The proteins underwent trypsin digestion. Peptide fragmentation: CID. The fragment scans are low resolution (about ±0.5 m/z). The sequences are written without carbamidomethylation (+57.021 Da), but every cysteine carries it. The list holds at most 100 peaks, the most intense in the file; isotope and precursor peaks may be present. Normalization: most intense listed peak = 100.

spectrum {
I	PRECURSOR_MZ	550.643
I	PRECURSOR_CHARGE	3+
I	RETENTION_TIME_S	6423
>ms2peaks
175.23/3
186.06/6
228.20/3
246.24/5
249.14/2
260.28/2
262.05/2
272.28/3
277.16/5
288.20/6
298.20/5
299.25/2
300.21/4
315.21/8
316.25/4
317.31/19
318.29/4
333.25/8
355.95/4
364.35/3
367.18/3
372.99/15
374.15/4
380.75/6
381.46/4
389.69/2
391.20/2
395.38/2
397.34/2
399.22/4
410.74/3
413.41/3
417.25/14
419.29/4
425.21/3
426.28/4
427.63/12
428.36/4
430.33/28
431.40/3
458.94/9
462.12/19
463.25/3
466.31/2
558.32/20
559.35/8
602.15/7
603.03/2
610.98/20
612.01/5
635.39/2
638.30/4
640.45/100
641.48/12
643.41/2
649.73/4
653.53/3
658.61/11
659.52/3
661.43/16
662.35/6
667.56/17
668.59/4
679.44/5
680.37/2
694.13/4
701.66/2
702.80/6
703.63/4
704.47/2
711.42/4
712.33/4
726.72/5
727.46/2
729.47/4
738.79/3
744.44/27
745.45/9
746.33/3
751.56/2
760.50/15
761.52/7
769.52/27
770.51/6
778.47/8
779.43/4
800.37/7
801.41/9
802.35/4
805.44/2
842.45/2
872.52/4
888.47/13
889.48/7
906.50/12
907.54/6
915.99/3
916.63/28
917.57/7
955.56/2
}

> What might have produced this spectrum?
EVLHTVVQWQLAAR
Confidence in the match: 0.99

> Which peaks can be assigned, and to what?
- y1, 175.23
- y2, 246.24
- y3, 317.31
- y6++, 372.99
- y4, 430.33
- y4 isotope, 431.40
- y5, 558.32
- y5 isotope, 559.35
- b10++, 610.98
- b11-H2O++, 658.61
- b6-H2O, 661.43
- b6-H2O isotope, 662.35
- b11++, 667.56
- b6, 679.44
- b6 isotope, 680.37
- y6, 744.44
- y6 isotope, 745.45
- b7-H2O, 760.50
- b7-H2O isotope, 761.52
- b7, 778.47
- b7 isotope, 779.43
- y7, 872.52
- b8-H2O, 888.47
- b8, 906.50
- b8 isotope, 907.54

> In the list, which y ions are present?
y1, y2, y3, y4, y5, y6 and y7.

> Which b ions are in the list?
b6, b7, b8, b10 and b11.

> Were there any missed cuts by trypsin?
None were missed.

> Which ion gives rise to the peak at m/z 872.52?
The ion y7 accounts for m/z 872.52: the last 7 residues (QWQLAAR), charge 1+.